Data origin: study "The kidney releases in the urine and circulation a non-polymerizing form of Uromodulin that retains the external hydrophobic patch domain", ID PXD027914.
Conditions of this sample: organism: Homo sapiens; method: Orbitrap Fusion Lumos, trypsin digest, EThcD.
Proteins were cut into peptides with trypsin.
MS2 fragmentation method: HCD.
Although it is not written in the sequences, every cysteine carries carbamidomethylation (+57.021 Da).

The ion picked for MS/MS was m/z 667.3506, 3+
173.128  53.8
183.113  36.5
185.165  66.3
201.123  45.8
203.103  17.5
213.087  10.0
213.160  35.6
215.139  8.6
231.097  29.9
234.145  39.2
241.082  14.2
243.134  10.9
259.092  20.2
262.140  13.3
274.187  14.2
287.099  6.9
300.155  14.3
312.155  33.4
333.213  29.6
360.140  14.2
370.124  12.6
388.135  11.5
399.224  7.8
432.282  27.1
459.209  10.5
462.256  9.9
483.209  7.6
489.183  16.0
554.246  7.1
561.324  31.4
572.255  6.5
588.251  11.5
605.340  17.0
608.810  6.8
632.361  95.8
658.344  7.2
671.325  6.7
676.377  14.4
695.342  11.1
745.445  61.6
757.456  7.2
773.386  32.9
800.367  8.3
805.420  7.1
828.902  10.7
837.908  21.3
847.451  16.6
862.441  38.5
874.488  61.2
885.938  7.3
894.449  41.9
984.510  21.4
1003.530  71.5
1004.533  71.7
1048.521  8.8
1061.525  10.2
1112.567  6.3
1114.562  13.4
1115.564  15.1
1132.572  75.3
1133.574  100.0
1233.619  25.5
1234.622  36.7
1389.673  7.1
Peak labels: [(185.165, "a2"), (213.160, "b2"), (262.140, "y2"), (462.256, "y4"), (695.342, "y12++"), (773.386, "y14++"), (828.902, "y15-H2O++"), (837.908, "y15++"), (847.451, "y8"), (885.938, "y16-NH3++"), (894.449, "y16++"), (984.510, "y9"), (1112.567, "y10"), (1389.673, "y12")]
Peptide matches:
  LVLEGVNYQHGQSLSIDK	99%
Modifications: none | Molecular formula: C88H142N24O29 | Precursor error: -3.7 ppm | Cleavages seen: 9 of 17 | Residues whose order the peaks leave open: L1-V2, G5-V6, N7-Y8, G11-L14, S15-I16, D17-K18
Probably co-isolated: VTEEEIAEVVSK [z=2] - b2 201.123, y2 234.145, y3 333.213, y4 432.282, b4 459.209, y5 561.324, b5 588.251, y6 632.361, y7 745.445, y8 874.488, y9 1003.530, y10 1132.572, y11 1233.619